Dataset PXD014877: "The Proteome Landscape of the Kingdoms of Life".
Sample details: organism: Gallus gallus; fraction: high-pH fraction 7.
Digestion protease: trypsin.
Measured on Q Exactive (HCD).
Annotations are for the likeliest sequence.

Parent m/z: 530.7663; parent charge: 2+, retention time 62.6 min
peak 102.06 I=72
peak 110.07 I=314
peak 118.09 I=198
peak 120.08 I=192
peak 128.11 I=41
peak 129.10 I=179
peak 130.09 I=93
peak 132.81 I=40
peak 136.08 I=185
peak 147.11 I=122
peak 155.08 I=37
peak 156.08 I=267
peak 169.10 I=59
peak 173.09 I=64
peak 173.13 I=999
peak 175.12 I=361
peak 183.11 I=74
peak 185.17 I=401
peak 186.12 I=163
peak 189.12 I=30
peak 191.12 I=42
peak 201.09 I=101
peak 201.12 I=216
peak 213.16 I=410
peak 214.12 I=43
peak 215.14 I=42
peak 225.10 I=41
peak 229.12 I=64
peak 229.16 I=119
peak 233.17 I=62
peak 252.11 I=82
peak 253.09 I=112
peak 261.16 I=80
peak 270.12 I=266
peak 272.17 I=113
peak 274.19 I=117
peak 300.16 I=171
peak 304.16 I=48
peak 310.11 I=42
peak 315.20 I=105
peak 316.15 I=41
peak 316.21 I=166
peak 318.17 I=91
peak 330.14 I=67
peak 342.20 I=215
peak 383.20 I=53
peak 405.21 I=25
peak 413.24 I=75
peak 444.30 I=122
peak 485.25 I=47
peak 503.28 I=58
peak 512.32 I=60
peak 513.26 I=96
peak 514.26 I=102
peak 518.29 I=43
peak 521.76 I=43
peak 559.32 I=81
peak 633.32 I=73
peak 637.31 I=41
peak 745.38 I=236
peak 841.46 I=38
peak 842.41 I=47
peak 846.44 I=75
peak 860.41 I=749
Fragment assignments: 102.06 = immonium E, 173.13 = a2, 175.12 = y1, 183.11 = b2-H2O, 201.12 = b2, 274.19 = y2, 316.15 = b3, 444.30 = y4, 521.76 = precursor-H2O^2, 559.32 = y5, 745.38 = y7, 860.41 = y8
Candidates: {"SIDGEDGIVR": 0.99}
Formula: C43H73N13O18; Mass error: -1.5 ppm; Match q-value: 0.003; Order not shown by the fragments: S1-I2, G4-E5, G7-I8